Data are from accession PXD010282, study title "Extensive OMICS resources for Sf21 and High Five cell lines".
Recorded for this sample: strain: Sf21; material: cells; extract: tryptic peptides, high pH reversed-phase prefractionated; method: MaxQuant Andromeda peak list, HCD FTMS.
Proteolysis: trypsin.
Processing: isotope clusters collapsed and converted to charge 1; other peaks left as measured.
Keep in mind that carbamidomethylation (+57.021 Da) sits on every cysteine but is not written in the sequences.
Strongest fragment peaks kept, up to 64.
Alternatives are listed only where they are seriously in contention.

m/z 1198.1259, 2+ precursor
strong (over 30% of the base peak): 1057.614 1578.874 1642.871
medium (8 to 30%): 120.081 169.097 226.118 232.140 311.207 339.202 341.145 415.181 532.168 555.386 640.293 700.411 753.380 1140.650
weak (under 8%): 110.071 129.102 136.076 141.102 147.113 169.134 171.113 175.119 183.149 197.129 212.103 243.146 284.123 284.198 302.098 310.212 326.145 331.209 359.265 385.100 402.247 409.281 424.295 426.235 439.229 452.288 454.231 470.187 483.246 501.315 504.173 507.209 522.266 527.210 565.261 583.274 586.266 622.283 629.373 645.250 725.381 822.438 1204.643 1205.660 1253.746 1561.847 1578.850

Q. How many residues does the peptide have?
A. 23 residues.

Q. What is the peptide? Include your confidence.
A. IGEDPAGIPNNLM[Oxidation]PFIAQVAVGR
Est. probability: 99%

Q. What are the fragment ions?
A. y_1 (175.119), y_2 (232.140), y_3 (331.209), y_4 (402.247), y_5 (501.315), y_6 (629.373), y_7 (700.411), y_10 (1057.614), y_11 (1204.643), y_15 (1642.871), b_2 (171.113), b_4 (415.181), b_6 (583.274), b_7 (640.293), b_8 (753.380), y_11-CH4SO (1140.650), y_15-CH4SO (1578.874), b_6-H2O (565.261), b_7-H2O (622.283), a_8 (725.381), internal-PAG (226.118), internal-DPA (284.123), internal-GED (302.098), internal-PNN (326.145), internal-PAGI (339.202), internal-DPAG (341.145), internal-IPNN (439.229), internal-PNNLM[Oxidation] (586.266), F immonium (120.081)

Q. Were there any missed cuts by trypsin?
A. Zero missed sites.

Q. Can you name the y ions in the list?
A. y1, y2, y3, y4, y5, y6, y7, y10, y11 and y15.

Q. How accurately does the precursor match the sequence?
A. The theoretical m/z is 1198.1256, which gives an error of +0.3 ppm.